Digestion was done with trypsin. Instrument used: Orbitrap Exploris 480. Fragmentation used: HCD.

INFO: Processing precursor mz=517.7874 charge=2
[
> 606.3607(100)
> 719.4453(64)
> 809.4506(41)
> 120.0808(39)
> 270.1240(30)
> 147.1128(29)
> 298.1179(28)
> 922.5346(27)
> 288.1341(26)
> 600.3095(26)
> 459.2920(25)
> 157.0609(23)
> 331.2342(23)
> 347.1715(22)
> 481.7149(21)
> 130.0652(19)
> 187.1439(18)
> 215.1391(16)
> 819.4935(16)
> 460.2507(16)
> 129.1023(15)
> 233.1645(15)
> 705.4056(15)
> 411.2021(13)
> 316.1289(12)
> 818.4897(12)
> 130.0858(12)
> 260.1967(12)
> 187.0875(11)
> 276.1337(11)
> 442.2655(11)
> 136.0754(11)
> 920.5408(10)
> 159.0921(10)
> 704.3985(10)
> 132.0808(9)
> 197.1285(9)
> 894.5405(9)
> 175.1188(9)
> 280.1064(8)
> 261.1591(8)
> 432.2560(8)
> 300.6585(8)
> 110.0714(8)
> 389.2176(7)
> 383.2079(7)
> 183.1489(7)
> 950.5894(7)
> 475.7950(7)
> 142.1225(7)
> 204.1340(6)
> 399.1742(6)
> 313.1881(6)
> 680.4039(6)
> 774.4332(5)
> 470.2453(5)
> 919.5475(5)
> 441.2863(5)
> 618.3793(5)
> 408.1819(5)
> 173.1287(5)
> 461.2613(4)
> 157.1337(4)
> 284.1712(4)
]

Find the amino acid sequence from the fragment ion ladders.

Given a precursor m/z of 517.7874 and a charge of 2+, the neutral mass equals 1033.560 Da.

y series, C-terminal residue first, counted from water plus a proton (19.018):
y1 147.1128: +128.0950 = K
y2 260.1967: +113.0839 = L/I
y3 331.2342: +71.0375 = A
y4 459.2920: +128.0578 = Q
y5 606.3607: +147.0687 = F
y6 719.4453: +113.0846 = L/I
From the end of the y ladder to the whole peptide (MH+): 315.12 = tentatively E + W, order unknown

Putting the steps together: {315.12}LFQALK. This is not a full sequence. Mass does not tell L from I, so L stands for either.

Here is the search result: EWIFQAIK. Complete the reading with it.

EW weighs 315.122, for the gap of 315.12.
Total: 1033.560 Da calculated, 1033.560 Da from the precursor.

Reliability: very strong, 99%
Marked peaks:
120.0808,Imm-F
129.1023,y1-18
130.0858,y1-17
147.1128,y1
159.0921,Imm-W
233.1645,int(IF-28)
260.1967,y2
261.1591,int(IF)
276.1337,int(FQ)
288.1341,a2
298.1179,b2-18
313.1881,int(QAI)
316.1289,b2
331.2342,y3
347.1715,int(FQA)
389.2176,int(IFQ)
411.2021,b3-18
442.2655,y4-17
459.2920,y4
606.3607,y5
719.4453,y6